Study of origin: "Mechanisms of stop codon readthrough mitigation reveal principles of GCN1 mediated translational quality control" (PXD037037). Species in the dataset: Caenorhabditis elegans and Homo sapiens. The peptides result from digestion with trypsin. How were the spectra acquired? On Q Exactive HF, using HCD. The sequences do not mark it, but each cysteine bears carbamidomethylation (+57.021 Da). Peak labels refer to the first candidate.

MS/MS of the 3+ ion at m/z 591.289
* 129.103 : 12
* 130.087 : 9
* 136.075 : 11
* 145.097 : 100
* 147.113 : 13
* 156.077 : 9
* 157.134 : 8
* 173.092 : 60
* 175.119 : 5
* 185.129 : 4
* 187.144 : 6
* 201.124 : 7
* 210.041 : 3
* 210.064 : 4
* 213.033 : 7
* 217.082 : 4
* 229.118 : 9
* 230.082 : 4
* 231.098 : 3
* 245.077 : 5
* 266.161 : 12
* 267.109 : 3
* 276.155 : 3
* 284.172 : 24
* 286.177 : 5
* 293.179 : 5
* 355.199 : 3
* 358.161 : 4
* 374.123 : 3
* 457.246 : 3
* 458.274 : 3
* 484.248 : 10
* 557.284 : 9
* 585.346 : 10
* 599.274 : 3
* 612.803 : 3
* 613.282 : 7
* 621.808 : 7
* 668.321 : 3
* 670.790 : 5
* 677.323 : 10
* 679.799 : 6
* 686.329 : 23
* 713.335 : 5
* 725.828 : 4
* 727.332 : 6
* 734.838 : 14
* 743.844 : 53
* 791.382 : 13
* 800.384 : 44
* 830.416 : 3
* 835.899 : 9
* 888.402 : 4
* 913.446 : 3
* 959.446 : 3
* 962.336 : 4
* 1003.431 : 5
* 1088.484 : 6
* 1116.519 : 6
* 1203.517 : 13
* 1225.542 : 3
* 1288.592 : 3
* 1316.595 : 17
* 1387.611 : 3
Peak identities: 147.113 (y1+ +K) | 284.172 (y2+ +H) | 484.248 (y4+ +AE) | 599.274 (y5+ +D) | 913.446 (y8+ +ARS) | 557.284 (y10++ +SI) | 621.808 (y11++ +E) | 686.329 (y12++ +E) | 743.844 (y13++ +D) | 800.384 (y14++ +L) | 835.899 (y15++ +A) | 173.092 (b2+ +TA) | 286.177 (b3+ +L) | 1288.592 (b12+) | 129.103 (y1-H2O+) | 130.087 (y1-NH3+) | 266.161 (y2-H2O+) | 612.803 (y11-H2O++) | 677.323 (y12-H2O++) | 734.838 (y13-H2O++) | 791.382 (y14-H2O++) | 145.097 (a2+) | 157.134 (internal AL-CO) | 185.129 (internal AL) | 201.124 (internal SI) | 217.082 (internal ES) | 229.118 (internal LD) | 245.077 (internal DE) | 267.109 (internal EH) | 358.161 (internal LDE)
Sequence: TALDEESIARSDAEHK (99%)
Mods: none; Explained intensity: 73%; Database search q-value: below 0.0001; From protein: Paramyosin (unc-15, P10567); Location: 272-287; Residues the ladder does not order: S7-I8, A9-S11, A13-E14